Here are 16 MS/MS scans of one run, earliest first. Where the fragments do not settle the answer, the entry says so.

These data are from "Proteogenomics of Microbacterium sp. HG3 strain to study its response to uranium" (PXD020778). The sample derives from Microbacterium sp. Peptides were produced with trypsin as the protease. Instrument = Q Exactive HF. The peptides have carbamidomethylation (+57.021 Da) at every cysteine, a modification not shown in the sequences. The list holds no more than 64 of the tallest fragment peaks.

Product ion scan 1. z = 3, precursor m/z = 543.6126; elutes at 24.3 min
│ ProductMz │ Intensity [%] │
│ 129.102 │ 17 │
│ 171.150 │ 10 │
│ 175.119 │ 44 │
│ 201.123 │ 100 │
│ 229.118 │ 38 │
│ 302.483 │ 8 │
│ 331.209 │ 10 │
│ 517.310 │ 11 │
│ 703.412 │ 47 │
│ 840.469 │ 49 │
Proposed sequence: VESSSEGLHSVSVGVR
Assignment confidence: 90%
Intensity explained: 89%
What each peak is:
* 175.119 = y1
* 201.123 = a2
* 229.118 = b2
* 331.209 = y3
* 517.310 = y5
* 703.412 = y7
* 840.469 = y8

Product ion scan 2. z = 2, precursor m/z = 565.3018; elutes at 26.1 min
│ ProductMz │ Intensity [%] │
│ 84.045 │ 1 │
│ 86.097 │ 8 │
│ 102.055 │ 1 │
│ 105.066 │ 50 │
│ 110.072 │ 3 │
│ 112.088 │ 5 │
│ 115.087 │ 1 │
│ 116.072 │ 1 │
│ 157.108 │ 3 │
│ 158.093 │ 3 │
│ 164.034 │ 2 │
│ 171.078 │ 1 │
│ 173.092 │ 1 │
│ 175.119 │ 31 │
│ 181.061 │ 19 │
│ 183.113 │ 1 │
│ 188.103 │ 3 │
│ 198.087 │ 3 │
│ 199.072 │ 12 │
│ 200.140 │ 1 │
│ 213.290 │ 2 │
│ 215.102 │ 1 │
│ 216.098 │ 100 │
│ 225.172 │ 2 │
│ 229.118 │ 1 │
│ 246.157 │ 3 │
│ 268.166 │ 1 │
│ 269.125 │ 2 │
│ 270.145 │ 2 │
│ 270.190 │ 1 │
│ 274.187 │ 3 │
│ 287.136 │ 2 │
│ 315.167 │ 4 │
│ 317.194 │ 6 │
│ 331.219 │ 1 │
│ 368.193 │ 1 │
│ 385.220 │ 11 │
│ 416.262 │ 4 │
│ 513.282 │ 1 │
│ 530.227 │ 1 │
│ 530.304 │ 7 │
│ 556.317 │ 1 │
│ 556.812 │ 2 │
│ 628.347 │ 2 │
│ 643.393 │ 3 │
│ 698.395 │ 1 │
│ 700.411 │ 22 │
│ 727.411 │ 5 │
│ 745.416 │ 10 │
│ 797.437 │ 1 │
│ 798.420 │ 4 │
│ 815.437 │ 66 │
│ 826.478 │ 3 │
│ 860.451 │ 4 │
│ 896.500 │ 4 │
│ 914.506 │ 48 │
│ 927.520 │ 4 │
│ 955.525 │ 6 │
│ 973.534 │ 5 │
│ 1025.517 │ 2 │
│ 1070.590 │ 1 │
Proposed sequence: TNVCARVPGR
Assignment confidence: 75%
What each peak is:
* 112.088 = immonium R-17
* 157.108 = y1-18
* 158.093 = y1-17
* 175.119 = y1
* 188.103 = a2
* 198.087 = b2-18
* 199.072 = b2-17
* 216.098 = b2
* 315.167 = b3
* 815.437 = y7
* 914.506 = y8
Looks chimeric with: RIDVGSVVER (2+), giving b3 385.220, b6 628.347, b7 727.411, b8 826.478, y8 860.451, b9 955.525, y9 973.534

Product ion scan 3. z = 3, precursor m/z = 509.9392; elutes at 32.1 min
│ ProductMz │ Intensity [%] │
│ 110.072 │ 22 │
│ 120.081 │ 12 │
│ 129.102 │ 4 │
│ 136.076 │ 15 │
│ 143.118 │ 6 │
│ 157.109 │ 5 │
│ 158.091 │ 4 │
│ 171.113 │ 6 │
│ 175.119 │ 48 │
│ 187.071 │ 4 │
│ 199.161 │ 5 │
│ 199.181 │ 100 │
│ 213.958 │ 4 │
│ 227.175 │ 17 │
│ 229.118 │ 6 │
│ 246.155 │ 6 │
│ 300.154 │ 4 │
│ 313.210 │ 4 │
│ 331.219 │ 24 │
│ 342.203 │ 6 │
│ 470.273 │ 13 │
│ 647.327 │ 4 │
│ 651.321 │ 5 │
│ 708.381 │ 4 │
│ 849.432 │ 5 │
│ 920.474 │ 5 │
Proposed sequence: LLDAVGASHFADRR
Assignment confidence: 90%
Intensity explained: 82%
What each peak is:
* 110.072 = immonium H
* 120.081 = immonium F
* 143.118 = AV-28 internal
* 157.109 = y1-18
* 158.091 = y1-17
* 171.113 = AV internal
* 175.119 = y1
* 187.071 = DA internal
* 199.181 = a2
* 227.175 = b2
* 229.118 = LD internal
* 300.154 = LDA internal
* 313.210 = y2-18
* 331.219 = y2
* 342.203 = b3
* 647.327 = y5-17
* 651.321 = y12(2+)

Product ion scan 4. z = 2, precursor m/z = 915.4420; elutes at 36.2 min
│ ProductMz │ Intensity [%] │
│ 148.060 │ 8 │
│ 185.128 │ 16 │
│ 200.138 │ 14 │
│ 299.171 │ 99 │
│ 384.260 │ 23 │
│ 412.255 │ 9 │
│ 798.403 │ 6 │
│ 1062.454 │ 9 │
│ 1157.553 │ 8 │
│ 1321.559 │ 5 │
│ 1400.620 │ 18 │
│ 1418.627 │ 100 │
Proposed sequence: LANLPGTTPKTDTEEGGE
Assignment confidence: 90%
Intensity explained: 89%
What each peak is:
* 148.060 = y1
* 185.128 = b2
* 299.171 = b3
* 384.260 = a4
* 412.255 = b4
* 1062.454 = y10
* 1400.620 = y14-18
* 1418.627 = y14

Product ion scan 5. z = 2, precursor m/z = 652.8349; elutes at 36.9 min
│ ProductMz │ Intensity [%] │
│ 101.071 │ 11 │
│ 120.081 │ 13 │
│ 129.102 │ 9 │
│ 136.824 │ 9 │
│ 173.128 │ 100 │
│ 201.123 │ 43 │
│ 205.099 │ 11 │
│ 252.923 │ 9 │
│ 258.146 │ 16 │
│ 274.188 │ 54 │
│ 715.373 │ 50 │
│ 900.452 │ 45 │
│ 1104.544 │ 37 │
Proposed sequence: TVGFGQGPTADVR
Assignment confidence: 90%
Intensity explained: 93%
What each peak is:
* 101.071 = immonium Q
* 120.081 = immonium F
* 173.128 = a2
* 201.123 = b2
* 205.099 = GF internal
* 258.146 = b3
* 274.188 = y2
* 715.373 = y7
* 900.452 = y9
* 1104.544 = y11

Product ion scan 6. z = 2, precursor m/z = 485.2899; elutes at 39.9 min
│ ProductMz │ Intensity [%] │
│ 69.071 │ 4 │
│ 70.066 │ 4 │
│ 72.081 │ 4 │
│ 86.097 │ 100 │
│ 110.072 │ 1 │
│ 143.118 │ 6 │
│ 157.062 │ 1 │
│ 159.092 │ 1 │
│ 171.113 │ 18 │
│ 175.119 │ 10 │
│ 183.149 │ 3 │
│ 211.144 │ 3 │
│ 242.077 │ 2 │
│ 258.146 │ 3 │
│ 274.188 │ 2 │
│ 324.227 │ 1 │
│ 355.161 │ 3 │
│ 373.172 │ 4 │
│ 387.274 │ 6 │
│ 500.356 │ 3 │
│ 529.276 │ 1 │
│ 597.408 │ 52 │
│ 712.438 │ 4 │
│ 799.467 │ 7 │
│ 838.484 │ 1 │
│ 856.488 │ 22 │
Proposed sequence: IGSDPILVR
Assignment confidence: 99%
Intensity explained: 96%
What each peak is:
* 70.066 = immonium P
* 72.081 = immonium V
* 86.097 = immonium L/I
* 143.118 = a2
* 171.113 = b2
* 175.119 = y1
* 183.149 = PI-28 internal
* 211.144 = PI internal
* 258.146 = b3
* 274.188 = y2
* 324.227 = PIL internal
* 355.161 = b4-18
* 373.172 = b4
* 387.274 = y3
* 500.356 = y4
* 597.408 = y5
* 712.438 = y6
* 799.467 = y7
* 838.484 = y8-18
* 856.488 = y8

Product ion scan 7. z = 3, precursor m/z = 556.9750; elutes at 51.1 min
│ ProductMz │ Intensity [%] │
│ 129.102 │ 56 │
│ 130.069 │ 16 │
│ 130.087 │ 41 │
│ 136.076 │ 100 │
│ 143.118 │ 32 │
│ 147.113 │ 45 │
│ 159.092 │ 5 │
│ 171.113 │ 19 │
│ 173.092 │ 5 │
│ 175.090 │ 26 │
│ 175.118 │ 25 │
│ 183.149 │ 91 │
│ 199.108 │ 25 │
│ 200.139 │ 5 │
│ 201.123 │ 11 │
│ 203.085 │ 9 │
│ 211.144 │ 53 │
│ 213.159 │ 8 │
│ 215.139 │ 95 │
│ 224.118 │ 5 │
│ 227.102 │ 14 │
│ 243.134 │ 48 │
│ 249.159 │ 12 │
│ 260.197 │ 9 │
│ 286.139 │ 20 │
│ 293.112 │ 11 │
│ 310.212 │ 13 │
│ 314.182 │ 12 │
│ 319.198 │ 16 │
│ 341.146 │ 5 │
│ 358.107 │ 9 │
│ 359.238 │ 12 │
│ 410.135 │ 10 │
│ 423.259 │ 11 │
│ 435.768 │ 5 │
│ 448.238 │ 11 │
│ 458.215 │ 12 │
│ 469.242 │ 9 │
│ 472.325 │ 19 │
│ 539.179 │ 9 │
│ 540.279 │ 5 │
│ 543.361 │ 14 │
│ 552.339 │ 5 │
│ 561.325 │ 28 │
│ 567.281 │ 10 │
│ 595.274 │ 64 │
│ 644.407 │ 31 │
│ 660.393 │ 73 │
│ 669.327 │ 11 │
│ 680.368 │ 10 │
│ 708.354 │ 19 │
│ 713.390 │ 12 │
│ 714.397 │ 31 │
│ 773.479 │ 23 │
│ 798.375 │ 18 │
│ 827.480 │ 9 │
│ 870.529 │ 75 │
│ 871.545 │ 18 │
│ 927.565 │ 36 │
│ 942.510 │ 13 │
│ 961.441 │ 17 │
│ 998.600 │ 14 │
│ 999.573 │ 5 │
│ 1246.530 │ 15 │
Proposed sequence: MAPEGGKAPSVTALLAR
Assignment confidence: 90%
Intensity explained: 12%
What each peak is:
* 175.090 = a2
* 175.118 = y1
* 203.085 = b2
* 359.238 = y3
* 472.325 = y4
* 543.361 = y5
* 644.407 = y6
* 927.565 = y9
* 998.600 = y10
Looks chimeric with: IEPIVLETAK (2+), giving y1 147.113, b2 243.134, y3 319.198, y4 448.238, b5 552.339, y5 561.325, y6 660.393, y7 773.479, y8 870.529, y9 999.573

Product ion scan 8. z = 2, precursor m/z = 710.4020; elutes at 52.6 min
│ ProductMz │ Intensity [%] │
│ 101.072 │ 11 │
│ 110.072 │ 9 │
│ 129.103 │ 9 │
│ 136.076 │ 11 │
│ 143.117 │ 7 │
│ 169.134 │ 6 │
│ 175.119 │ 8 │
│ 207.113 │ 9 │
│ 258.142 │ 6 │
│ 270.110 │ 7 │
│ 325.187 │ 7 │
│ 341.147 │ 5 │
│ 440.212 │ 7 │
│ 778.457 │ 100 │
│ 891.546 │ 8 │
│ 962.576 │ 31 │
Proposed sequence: EASAVALPPGAAPLR
Assignment confidence: 90%
Intensity explained: 69%
What each peak is:
* 175.119 = y1
* 270.110 = b3-18
* 341.147 = b4-18
* 440.212 = b5-18
* 778.457 = y8
* 891.546 = y9
* 962.576 = y10

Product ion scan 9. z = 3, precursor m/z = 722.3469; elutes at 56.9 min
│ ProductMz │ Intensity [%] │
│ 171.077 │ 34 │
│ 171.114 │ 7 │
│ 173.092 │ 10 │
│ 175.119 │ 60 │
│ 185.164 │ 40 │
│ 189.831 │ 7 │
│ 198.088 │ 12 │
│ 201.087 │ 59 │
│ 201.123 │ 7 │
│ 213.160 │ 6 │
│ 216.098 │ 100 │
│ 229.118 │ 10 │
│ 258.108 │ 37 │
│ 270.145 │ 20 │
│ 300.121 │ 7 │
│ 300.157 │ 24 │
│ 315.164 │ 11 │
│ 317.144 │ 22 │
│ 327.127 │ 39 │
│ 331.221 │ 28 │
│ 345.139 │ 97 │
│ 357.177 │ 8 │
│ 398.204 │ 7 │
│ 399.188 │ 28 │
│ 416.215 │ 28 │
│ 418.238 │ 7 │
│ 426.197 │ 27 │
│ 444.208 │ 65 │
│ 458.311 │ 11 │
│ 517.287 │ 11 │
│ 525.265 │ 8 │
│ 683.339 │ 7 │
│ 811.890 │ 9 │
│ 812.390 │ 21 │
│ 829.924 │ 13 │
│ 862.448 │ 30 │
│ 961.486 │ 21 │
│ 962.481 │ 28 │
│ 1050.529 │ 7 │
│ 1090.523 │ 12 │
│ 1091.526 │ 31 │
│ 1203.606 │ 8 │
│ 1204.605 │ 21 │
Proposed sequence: SGAEVVAADFSPGM[Oxidation]LAEGERR
Assignment confidence: 90%
Intensity explained: 65%
What each peak is:
* 171.114 = VA internal
* 173.092 = AE-28 internal
* 175.119 = y1
* 198.088 = b3-18
* 201.087 = AE internal
* 201.123 = EV-28 internal
* 216.098 = b3
* 229.118 = EV internal
* 258.108 = GAE internal
* 300.157 = AEV internal
* 317.144 = a4
* 327.127 = b4-18
* 331.221 = y2
* 345.139 = b4
* 357.177 = GAEV internal
* 416.215 = a5
* 426.197 = b5-18
* 444.208 = b5
* 517.287 = y4
* 525.265 = b6-18
* 683.339 = y12(2+)
* 811.890 = y15(2+)

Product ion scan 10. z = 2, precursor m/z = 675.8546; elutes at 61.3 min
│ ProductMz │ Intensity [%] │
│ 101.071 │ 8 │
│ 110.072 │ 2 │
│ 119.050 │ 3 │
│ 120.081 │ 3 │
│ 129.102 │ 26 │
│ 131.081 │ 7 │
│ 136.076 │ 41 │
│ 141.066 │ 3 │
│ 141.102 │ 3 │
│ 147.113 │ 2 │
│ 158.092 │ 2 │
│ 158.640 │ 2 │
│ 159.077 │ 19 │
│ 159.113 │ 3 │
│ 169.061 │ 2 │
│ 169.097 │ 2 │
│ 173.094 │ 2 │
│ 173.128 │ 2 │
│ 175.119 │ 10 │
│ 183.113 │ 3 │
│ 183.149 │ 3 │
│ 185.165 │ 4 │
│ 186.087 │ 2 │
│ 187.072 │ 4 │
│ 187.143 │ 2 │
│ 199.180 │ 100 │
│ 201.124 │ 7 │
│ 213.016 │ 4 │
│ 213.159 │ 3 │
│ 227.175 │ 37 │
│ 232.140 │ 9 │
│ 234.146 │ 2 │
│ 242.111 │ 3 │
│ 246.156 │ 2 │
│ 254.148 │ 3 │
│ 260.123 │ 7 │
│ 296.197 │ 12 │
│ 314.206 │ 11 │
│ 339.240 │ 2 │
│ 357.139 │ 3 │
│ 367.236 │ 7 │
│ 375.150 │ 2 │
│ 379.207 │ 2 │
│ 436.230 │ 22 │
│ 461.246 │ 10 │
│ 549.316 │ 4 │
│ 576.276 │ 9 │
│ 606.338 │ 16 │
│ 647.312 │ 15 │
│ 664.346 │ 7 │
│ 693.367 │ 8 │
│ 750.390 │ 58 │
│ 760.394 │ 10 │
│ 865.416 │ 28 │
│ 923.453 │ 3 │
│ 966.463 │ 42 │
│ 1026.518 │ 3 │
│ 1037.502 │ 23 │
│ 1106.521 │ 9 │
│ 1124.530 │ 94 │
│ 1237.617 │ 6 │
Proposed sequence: LLSQPSASSWFK
Assignment confidence: 90%
Intensity explained: 45%
What each peak is:
* 101.071 = immonium Q
* 120.081 = immonium F
* 129.102 = y1-18
* 147.113 = y1
* 199.180 = a2
* 227.175 = b2
* 296.197 = b3-18
* 314.206 = b3
* 1037.502 = y9
* 1106.521 = y10-18
* 1124.530 = y10
* 1237.617 = y11

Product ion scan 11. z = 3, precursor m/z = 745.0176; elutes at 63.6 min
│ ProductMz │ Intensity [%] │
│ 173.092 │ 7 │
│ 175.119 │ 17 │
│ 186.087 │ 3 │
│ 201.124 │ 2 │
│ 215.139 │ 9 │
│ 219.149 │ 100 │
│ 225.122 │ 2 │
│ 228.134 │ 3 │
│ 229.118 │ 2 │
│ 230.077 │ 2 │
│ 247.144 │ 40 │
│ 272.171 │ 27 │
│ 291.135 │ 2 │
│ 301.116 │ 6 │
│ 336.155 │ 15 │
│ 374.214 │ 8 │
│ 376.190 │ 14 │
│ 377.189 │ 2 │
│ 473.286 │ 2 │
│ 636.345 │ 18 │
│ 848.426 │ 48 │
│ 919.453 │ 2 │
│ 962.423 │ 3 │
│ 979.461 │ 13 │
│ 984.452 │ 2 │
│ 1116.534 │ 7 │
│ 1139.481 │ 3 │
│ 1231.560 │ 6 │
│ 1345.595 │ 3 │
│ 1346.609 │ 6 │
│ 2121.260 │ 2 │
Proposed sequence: FVELANDVNDHMPDYVAQR
Assignment confidence: 99%
Intensity explained: 78%
What each peak is:
* 175.119 = y1
* 186.087 = AN internal
* 201.124 = VE-28 internal
* 219.149 = a2
* 229.118 = VE internal
* 230.077 = ND internal
* 247.144 = b2
* 301.116 = AND internal
* 374.214 = y3
* 376.190 = b3
* 473.286 = y4
* 636.345 = y5
* 848.426 = y7
* 962.423 = y8-17
* 979.461 = y8
* 1116.534 = y9
* 1231.560 = y10
* 1345.595 = y11

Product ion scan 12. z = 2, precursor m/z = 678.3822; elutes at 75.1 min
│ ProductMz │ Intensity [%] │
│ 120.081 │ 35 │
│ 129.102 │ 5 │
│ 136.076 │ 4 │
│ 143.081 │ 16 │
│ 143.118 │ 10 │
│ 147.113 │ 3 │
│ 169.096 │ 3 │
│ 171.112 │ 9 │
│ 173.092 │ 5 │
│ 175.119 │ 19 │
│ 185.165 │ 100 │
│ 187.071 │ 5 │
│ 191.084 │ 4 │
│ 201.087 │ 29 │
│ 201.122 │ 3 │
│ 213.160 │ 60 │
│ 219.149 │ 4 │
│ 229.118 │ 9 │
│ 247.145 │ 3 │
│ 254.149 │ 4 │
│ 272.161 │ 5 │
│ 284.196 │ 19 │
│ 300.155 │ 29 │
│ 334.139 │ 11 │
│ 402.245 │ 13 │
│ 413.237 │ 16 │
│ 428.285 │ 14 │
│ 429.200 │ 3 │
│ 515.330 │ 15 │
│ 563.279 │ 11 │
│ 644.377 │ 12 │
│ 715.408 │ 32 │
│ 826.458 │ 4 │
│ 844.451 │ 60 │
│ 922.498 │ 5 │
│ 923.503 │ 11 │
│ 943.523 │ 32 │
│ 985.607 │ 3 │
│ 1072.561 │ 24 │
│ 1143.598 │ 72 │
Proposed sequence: LVAEVEAELGGIR
Assignment confidence: 99%
Intensity explained: 79%
What each peak is:
* 143.118 = VA-28 internal
* 171.112 = VA internal
* 173.092 = AE-28 internal
* 175.119 = y1
* 185.165 = a2
* 201.087 = AE internal
* 201.122 = EV-28 internal
* 213.160 = b2
* 229.118 = EV internal
* 284.196 = b3
* 300.155 = VAE internal
* 402.245 = y4
* 413.237 = b4
* 429.200 = AEVE internal
* 515.330 = y5
* 644.377 = y6
* 715.408 = y7
* 844.451 = y8
* 943.523 = y9
* 1072.561 = y10
* 1143.598 = y11

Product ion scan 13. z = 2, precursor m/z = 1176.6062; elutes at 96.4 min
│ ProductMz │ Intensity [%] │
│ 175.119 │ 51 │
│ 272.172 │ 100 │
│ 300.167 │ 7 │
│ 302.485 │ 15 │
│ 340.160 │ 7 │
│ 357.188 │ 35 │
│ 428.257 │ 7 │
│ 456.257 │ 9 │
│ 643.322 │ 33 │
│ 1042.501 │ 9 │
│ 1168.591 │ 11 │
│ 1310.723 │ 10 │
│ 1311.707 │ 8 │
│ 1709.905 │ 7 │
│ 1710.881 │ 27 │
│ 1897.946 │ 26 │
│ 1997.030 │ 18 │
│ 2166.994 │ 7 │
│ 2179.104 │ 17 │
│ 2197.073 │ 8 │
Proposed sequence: RAEVPVTCEVQLVVEYYAAR
Assignment confidence: 90%
Intensity explained: 45%
What each peak is:
* 175.119 = y1
* 300.167 = y3-17
* 340.160 = b3-17
* 357.188 = b3
* 456.257 = b4
* 643.322 = y5
* 1042.501 = b9
* 1310.723 = y11
* 1709.905 = b15
* 2179.104 = y19-17

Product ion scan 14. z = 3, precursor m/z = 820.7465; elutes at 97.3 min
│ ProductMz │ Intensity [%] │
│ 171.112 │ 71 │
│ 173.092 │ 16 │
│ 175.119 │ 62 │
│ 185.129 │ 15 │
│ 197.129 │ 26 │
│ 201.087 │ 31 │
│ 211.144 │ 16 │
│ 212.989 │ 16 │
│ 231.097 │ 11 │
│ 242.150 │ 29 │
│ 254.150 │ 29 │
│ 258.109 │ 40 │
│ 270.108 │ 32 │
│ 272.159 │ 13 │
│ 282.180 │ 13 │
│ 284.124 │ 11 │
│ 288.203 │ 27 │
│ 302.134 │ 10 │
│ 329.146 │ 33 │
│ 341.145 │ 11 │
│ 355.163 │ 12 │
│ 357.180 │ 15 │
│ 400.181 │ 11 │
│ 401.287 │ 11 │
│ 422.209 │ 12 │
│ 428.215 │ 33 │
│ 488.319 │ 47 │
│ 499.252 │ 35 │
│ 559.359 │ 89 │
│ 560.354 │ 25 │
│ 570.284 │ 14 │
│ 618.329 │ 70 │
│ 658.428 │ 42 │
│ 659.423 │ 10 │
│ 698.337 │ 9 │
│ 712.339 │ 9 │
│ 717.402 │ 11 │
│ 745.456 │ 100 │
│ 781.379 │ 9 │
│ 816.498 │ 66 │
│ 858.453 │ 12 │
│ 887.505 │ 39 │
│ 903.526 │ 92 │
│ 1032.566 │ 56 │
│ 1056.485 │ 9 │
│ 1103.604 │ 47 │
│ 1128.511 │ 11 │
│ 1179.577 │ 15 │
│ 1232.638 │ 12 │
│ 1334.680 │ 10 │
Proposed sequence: VAADAAAQTAADATEAESASVASLLR
Assignment confidence: 55%
Alternatives: VAADAAAQTAAEASEAESASVASLLR, 40%
Another sequence also explains some of the peaks.
What each peak is (top candidate):
* 171.112 = b2
* 173.092 = TA internal
* 175.119 = y1
* 201.087 = EA internal
* 231.097 = TE internal
* 242.150 = b3
* 254.150 = ASL-18 internal
* 258.109 = AAD internal
* 272.159 = ASL internal
* 284.124 = ATE-18 internal
* 288.203 = y2
* 302.134 = ATE internal
* 329.146 = AADA internal
* 357.180 = b4
* 401.287 = y3
* 428.215 = b5
* 488.319 = y4
* 499.252 = b6
* 559.359 = y5
* 570.284 = b7
* 658.428 = y6
* 745.456 = y7
* 781.379 = b9-18
* 816.498 = y8
* 903.526 = y9
* 1032.566 = y10
* 1056.485 = b12
* 1103.604 = y11
* 1232.638 = y12

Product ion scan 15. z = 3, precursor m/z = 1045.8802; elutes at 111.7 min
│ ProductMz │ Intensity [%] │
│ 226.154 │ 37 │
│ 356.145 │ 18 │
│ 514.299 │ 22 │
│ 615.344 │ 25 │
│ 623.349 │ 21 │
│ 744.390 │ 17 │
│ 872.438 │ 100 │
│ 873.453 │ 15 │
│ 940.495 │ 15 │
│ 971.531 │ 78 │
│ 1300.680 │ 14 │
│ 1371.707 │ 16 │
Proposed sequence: VSMPKPSNVPEELTALAAETVVGAETPIER
Assignment confidence: 90%
Intensity explained: 96%
What each peak is:
* 226.154 = PK internal
* 356.145 = PEE internal
* 514.299 = y4
* 615.344 = y5
* 623.349 = PKPSNV internal
* 744.390 = y6
* 872.438 = y8
* 940.495 = b9
* 971.531 = y9
* 1300.680 = y12
* 1371.707 = y13

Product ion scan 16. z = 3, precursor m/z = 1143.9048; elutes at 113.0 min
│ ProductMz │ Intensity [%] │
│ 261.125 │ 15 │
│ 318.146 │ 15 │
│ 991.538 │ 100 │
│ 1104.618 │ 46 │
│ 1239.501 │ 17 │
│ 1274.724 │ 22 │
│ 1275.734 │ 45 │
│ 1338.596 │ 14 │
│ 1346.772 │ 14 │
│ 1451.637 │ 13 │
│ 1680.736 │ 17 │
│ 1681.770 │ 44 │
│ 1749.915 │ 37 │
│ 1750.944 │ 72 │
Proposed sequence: AEHFGGYTFDGGVISAAPYGSAGILPISWAYVR
Assignment confidence: 60%
What each peak is:
* 261.125 = PY internal
* 318.146 = PYG internal
* 991.538 = y8
* 1104.618 = y9
* 1239.501 = b12
* 1274.724 = y11
* 1338.596 = b13
* 1451.637 = b14
* 1680.736 = b17
* 1749.915 = y16